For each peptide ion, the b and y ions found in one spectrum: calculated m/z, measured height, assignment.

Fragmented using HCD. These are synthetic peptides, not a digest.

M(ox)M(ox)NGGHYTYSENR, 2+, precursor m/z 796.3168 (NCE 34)
#1 '175.119': 324 <y1>
#2 '289.162': 340 <y2>
#3 '505.237': 402 <y4>
#4 '592.260': 319 <y10^2>
#5 '668.300': 523 <y5>
#6 '769.348': 855 <y6>
#7 '932.411': 999 <y7>
#8 '1126.491': 192 <y9>
#9 '1183.513': 447 <y10>

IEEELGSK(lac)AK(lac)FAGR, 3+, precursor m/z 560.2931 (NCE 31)
#1 '175.119': 232 <y1>
#2 '225.627': 68 <y4^2>
#3 '232.140': 295 <y2>
#4 '243.134': 844 <b2>
#5 '303.178': 451 <y3>
#6 '325.685': 123 <y5^2>
#7 '372.177': 132 <b3>
#8 '450.246': 921 <y4>
#9 '461.261': 154 <y7^2>
#10 '501.219': 272 <b4>
#11 '504.777': 21 <y8^2>
#12 '515.259': 47 <b9^2>
#13 '614.303': 40 <b5>
#14 '615.317': 43 <b10^2>
#15 '650.362': 999 <y5>
#16 '654.351': 182 <y11^2>
#17 '671.325': 54 <b6>
#18 '721.399': 931 <y6>
#19 '758.357': 97 <b7>
#20 '921.515': 110 <y7>
#21 '958.473': 21 <b8>
#22 '1008.547': 71 <y8>
#23 '1029.510': 7 <b9>
#24 '1065.569': 190 <y9>
#25 '1178.653': 59 <y10>
#26 '1229.626': 10 <b10>

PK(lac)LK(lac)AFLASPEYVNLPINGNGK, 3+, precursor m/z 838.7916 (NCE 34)
#1 '147.113': 23 <y1>
#2 '204.134': 46 <y2>
#3 '298.176': 164 <b2>
#4 '306.192': 37 <b4^2>
#5 '318.177': 56 <y3>
#6 '341.710': 60 <b5^2>
#7 '350.193': 27 <y7^2>
#8 '375.199': 110 <y4>
#9 '406.735': 9 <y8^2>
#10 '411.260': 197 <b3>
#11 '415.245': 83 <b6^2>
#12 '471.787': 88 <b7^2>
#13 '489.242': 266 <y5>
#14 '507.305': 38 <b8^2>
#15 '550.821': 19 <b9^2>
#16 '602.326': 43 <y6>
#17 '611.376': 218 <b4>
#18 '663.869': 16 <b11^2>
#19 '682.413': 299 <b5>
#20 '699.378': 999 <y7>
#21 '707.870': 51 <y13^2>
#22 '812.462': 161 <y8>
#23 '829.482': 415 <b6>
#24 '908.498': 31 <b15^2>
#25 '926.505': 305 <y9>
#26 '942.566': 154 <b7>
#27 '1013.603': 129 <b8>
#28 '1025.574': 161 <y10>
#29 '1100.635': 173 <b9>
#30 '1188.637': 113 <y11>
#31 '1317.680': 36 <y12>
#32 '1326.730': 62 <b11>
#33 '1414.733': 102 <y13>
#34 '1501.765': 14 <y14>
#35 '1572.802': 14 <y15>

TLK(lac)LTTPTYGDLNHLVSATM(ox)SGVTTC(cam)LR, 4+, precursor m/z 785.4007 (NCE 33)
#1 '175.119': 449 <y1>
#2 '215.139': 227 <b2>
#3 '288.203': 87 <y2>
#4 '415.255': 999 <b3>
#5 '528.339': 169 <b4>
#6 '629.387': 98 <b5>
#7 '730.435': 85 <b6>
#8 '749.384': 641 <b20^3>
#9 '806.419': 641 <y7>
#10 '1106.030': 121 <y20^2>

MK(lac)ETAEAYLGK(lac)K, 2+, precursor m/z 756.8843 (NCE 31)
#1 '147.113': 150 <y1>
#2 '332.164': 999 <b2>
#3 '347.229': 154 <y2>
#4 '376.221': 3 <y6^2>
#5 '404.250': 516 <y3>
#6 '417.189': 8 <b7^2>
#7 '461.206': 400 <b3>
#8 '476.261': 4 <y8^2>
#9 '517.334': 303 <y4>
#10 '562.254': 67 <b4>
#11 '633.291': 45 <b5>
#12 '680.398': 204 <y5>
#13 '691.364': 91 <y11^2>
#14 '751.435': 283 <y6>
#15 '762.334': 10 <b6>
#16 '833.371': 28 <b7>
#17 '880.477': 263 <y7>
#18 '951.515': 310 <y8>
#19 '1052.562': 634 <y9>
#20 '1109.518': 5 <b9>
#21 '1181.605': 836 <y10>
#22 '1366.656': 4 <b11>
#23 '1381.721': 47 <y11>